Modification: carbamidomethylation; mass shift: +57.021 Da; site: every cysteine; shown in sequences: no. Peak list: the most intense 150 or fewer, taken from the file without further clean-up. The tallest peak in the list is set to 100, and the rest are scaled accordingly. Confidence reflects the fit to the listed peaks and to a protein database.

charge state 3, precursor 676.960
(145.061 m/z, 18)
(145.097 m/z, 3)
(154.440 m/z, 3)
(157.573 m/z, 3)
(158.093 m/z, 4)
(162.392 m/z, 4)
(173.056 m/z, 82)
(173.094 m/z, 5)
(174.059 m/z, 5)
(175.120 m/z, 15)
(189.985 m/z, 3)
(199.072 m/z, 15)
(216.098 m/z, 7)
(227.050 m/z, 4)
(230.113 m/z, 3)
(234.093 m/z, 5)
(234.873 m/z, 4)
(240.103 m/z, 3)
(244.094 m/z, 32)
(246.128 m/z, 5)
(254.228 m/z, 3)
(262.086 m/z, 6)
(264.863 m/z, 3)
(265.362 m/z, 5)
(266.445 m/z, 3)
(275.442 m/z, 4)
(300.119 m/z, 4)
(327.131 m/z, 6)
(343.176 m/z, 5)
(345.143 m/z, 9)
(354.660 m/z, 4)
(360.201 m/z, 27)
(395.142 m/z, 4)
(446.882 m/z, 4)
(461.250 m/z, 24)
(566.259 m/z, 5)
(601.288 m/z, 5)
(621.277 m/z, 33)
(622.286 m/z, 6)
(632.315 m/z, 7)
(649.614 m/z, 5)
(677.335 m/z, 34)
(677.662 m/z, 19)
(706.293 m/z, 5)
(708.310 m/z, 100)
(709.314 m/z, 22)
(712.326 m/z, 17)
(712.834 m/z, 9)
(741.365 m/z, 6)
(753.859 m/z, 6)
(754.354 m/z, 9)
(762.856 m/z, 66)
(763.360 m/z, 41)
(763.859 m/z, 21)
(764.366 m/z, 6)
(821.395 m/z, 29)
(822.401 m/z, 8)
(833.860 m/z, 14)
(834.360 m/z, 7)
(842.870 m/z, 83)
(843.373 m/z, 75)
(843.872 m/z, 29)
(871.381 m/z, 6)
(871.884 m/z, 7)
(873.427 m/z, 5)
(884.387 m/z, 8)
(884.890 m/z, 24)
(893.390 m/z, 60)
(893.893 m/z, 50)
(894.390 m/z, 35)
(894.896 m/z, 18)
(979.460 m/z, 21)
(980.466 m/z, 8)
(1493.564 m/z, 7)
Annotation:
- 175.120: y1+
- 360.201: y4+
- 461.250: y5+
- 621.277: y6+
- 708.310: y7+
- 354.660: y7++
- 821.395: y8+
- 979.460: y10+
- 632.315: y12++
- 712.326: y13++
- 762.856: y14++
- 842.870: y15++
- 893.390: y16++
- 173.056: b2+
- 244.094: b3+
- 345.143: b4+
- 158.093: y1-NH3+
- 343.176: y4-NH3+
- 753.859: y14-H2O++
- 754.354: y14-NH3++
- 833.860: y15-H2O++
- 884.387: y16-H2O++
- 884.890: y16-NH3++
- 327.131: b4-H2O+
- 145.061: a2+
- 216.098: a3+
- 145.097: internal AT-CO
- 173.094: internal AT
- 230.113: internal GAT
- 234.093: internal TC-CO
- 262.086: internal TC
- 174.059: b2+ 13C
- 709.314: y7+ 13C
- 712.834: y13++ 13C
- 763.360: y14++ 13C
- 763.859: y14++ 13C2
- 764.366: y14++ 13C3
- 822.401: y8+ 13C
- 834.360: y15-H2O++ 13C
- 843.373: y15++ 13C
- 843.872: y15++ 13C2
- 893.893: y16++ 13C
- 894.390: y16++ 13C2
- 894.896: y16++ 13C3
- 980.466: y10+ 13C
Top candidate: DGATCTCRQGTLSCTGGAR (prob. 0.99)
Mods: only the fixed ones | Bond coverage: 13 of 18 | Observed mass: 2027.858 Da

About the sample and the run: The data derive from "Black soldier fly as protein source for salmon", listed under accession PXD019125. Species: Salmo salar. Sample conditions: material: skin mucus; time: 7 weeks of feeding. For digestion, trypsin was used. The instrument in this experiment was Q Exactive; ions were fragmented by HCD.